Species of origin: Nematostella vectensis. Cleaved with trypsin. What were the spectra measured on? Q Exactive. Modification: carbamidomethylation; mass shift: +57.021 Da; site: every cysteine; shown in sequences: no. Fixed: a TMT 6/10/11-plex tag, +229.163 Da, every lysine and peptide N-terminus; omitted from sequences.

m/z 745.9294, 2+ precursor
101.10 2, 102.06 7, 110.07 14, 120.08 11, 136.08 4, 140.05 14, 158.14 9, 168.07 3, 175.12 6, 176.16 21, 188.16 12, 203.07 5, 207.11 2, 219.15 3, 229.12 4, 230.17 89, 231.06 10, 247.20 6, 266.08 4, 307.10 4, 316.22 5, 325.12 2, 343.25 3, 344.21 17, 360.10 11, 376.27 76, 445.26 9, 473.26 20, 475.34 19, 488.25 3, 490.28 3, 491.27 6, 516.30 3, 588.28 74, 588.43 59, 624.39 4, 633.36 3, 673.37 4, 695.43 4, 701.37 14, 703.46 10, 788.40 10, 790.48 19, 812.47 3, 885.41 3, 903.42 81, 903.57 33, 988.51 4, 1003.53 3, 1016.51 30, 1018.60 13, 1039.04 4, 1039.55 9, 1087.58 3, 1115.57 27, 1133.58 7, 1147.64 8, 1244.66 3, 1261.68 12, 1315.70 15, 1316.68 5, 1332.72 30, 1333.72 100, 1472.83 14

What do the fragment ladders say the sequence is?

For the precursor at m/z 745.9294 in charge state 2+, the neutral mass is 1489.844 Da.

Reading from the C-terminal end, the y series starts at water plus a proton (19.018):
y1 376.27: +357.25 = K(+229.16)
y2 475.34: +99.07 = V
y3 588.43: +113.09 = L/I
y4 703.46: +115.03 = D
y5 790.48: +87.02 = S
y6 903.57: +113.09 = L/I
y7 1018.60: +115.03 = D
y8 1147.64: +129.04 = E
MH+ - last y ion: 343.21 = N with the terminal +229.16

b ions in order from the N-terminus, measured from a proton (1.007):
b1 344.21: +343.20 = N with the terminal +229.16
b2 473.26: +129.05 = E
b3 588.28: +115.02 = D
b4 701.37: +113.09 = L/I
b5 788.40: +87.03 = S
b6 903.42: +115.02 = D
b7 1016.51: +113.09 = L/I
b8 1115.57: +99.06 = V
From the end of the b ladder to the whole peptide (MH+, less water): 357.27 = K(+229.16)

Match = NEDLSDLVK, mass (calc.) = 1489.839 Da. The ladders do not distinguish L from I.

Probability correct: 0.99
Annotation: 102.06 imm(E); 203.07 internal-SD; 229.12 internal-DL; 230.17 whole tag; 316.22 a1; 344.21 b1; 376.27 y1; 445.26 a2; 473.26 b2; 475.34 y2; 588.28 b3; 588.43 y3; 673.37 a4; 701.37 b4; 703.46 y4; 788.40 b5; 790.48 y5; 885.41 b6-H2O; 903.42 b6; 903.57 y6; 988.51 a7; 1016.51 b7; 1018.60 y7; 1087.58 a8; 1115.57 b8; 1147.64 y8